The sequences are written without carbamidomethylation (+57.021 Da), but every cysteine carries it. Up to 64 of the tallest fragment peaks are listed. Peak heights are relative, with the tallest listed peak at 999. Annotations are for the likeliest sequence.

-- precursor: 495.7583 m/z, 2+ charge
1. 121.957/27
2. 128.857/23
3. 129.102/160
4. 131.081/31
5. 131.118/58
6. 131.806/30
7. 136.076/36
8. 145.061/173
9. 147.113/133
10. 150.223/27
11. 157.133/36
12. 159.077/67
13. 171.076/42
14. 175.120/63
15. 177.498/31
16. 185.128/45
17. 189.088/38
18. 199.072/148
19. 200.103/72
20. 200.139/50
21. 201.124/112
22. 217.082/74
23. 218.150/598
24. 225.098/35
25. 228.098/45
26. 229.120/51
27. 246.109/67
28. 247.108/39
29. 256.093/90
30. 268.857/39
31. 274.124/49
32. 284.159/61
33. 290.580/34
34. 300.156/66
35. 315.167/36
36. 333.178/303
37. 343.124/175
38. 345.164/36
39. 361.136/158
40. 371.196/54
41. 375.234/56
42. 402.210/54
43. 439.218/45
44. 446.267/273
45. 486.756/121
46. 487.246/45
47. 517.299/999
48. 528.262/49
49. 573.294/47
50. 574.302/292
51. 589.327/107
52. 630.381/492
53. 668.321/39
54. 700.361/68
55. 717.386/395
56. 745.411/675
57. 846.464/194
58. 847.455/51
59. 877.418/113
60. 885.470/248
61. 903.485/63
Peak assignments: 147.113 is y1 +K, 218.150 is y2 +A, 333.178 is y3 +D, 517.299 is y5 +AL, 630.381 is y6 +I, 745.411 is y7 +D, 846.464 is y8 +T, 903.485 is y9 +G, 145.061 is b2 +SG, 246.109 is b3 +T, 361.136 is b4 +D, 129.102 is y1-H2O, 200.139 is y2-H2O, 201.124 is y2-NH3, 315.167 is y3-H2O, 885.470 is y9-H2O, 228.098 is b3-H2O, 343.124 is b4-H2O, 486.756 is precursor-H2O++, 487.246 is precursor-NH3++, 131.081 is internal GT-CO, 157.133 is internal IA-CO, 159.077 is internal GT, 185.128 is internal IA, 189.088 is internal TD-CO, 199.072 is internal TD-H2O, 217.082 is internal TD, 229.120 is internal DI, 300.156 is internal DIA, 371.196 is internal ALDA
Possible peptides:
- SGTDIALDAK | secure, 99%
Theoretical neutral mass: 989.5029 Da | Bonds covered: 8 of 9 | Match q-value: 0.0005 | Measured neutral mass: 989.502 Da | Termini: one end was not made by the enzyme

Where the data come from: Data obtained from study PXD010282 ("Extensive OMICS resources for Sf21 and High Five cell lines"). Species listed for the study: Spodoptera frugiperda and Trichoplusia ni. Conditions of this sample: strain: High Five; material: cells; extract: tryptic peptides, high pH reversed-phase prefractionated; method: MaxQuant Andromeda peak list, HCD FTMS. The proteins had been digested by trypsin. Processing: isotope clusters collapsed and converted to charge 1; other peaks left as measured.